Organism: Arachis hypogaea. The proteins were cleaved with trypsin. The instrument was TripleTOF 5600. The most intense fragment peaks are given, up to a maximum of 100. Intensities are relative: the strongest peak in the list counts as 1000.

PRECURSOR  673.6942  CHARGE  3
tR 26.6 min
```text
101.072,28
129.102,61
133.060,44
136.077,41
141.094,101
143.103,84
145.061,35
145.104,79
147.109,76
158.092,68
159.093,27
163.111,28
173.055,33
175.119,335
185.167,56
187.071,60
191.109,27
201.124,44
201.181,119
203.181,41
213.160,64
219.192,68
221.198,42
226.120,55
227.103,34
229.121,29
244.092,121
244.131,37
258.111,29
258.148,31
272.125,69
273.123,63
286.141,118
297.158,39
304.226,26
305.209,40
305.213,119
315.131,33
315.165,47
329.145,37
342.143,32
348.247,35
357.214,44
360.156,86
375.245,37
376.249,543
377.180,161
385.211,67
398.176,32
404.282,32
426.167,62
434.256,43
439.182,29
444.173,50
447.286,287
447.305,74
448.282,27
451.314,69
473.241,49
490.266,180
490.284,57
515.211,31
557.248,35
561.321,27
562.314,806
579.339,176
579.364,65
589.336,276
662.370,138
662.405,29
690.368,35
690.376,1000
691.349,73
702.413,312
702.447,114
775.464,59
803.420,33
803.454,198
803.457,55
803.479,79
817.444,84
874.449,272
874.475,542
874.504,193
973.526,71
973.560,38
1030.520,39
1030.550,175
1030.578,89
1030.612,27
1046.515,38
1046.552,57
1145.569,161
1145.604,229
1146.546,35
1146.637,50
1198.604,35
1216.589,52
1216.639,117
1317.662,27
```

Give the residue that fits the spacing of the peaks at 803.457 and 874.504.
The peaks are 71.047 apart, matching alanine (A) with residue mass 71.037.

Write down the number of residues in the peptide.
It contains 17 residues.

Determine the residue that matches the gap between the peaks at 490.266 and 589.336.
Taking the difference yields 99.070, in agreement with valine (V), residue mass 99.068.

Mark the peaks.
Imm-Q 101.07
int(N[Deamidated]G-CO) 145.06
y1-NH3 158.09
int(N[Deamidated]G) 173.06
y1 175.12
int(AD) 187.07
int(IS) 201.12
int(IV) 213.16
int(DQ) 244.09
int(N[Deamidated]GV) 272.13
y2-NH3 273.12
int(GDI) 286.14
cleaved tag 305.21
int(ADQ) 315.13
int(N[Deamidated]GVG) 329.15
y3-NH3 360.16
b1 376.25
y3 377.18
int(VGDI) 385.21
b2 447.29
y4-NH3 473.24
y4 490.27
b3 562.31
y5 589.34
b4 690.38
y6 702.41
a5 775.46
b5 803.46
y7 817.44
y8 874.48
b6 874.50
y9 973.53
y10 1030.55
b8 1046.55
y11 1145.57
b9 1145.60
y12-H2O 1198.60
y12 1216.64
b11 1317.66

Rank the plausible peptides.
[iTRAQ8plex]-AADQLAN[Deamidated]GVGDIVISDR
Confidence in the match: high, 99%